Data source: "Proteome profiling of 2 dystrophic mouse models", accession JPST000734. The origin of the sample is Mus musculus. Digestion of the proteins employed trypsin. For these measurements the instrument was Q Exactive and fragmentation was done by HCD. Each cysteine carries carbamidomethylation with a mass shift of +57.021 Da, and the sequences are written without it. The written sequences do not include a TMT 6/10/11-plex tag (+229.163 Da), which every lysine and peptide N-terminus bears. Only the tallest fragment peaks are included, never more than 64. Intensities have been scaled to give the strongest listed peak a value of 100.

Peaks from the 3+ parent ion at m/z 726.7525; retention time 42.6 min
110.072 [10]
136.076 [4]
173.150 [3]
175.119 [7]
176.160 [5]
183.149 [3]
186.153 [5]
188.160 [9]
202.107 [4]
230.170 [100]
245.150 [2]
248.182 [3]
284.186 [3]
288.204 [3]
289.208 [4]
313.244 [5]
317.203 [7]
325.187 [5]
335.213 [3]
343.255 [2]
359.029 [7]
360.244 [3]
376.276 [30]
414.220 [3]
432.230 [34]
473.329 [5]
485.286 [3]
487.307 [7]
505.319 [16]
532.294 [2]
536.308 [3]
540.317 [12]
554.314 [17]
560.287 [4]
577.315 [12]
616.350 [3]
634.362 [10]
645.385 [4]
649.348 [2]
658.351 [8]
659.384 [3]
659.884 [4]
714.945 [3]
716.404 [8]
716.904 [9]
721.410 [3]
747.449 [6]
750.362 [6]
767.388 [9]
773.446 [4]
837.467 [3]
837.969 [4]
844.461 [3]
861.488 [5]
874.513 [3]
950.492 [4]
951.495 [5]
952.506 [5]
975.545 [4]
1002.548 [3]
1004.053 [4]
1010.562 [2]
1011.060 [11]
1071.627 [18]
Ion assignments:
y1 +K 376.28
y2 +E 505.32
y3 +E 634.36
y4 +L 747.45
y5 +N 861.49
y7 +PL 1071.63
y8^2 +K 714.95
b1 +S 317.20
b2 +D 432.23
b3 +Q 560.29
b4 +W[Trp->Kynurenin] 750.36
b5^2 +K 554.31
b7^2 +PL 659.38
b8^2 +N 716.40
b10^2 +LE 837.47
y2-18 487.31
y3-18 616.35
y5-17 844.46
b2-18 414.22
a1 289.21
a3 532.29
int PLN 325.19
int QW[Trp->Kynurenin]KP 773.45
tag ion 230.17
b8^2 13C 716.90
b10^2 13C 837.97
Rank 1: SDQW[Trp->Kynurenin]KPLNLEEK (0.90)
Mods: oxidation to kynurenine on W4
Chemical formula: C89[13C]12H163N20[15N]3O29
Calculated monoisotopic mass: 2177.2301 Da
Error: +2.6 ppm
Explained intensity: 63%
Backbone bonds with an ion: 10 of 11
Source protein: Eukaryotic translation initiation factor 4 gamma 1 (Eif4g1, Q6NZJ6)
Taxon: Mus musculus
Residues the ladder does not order: P6-L7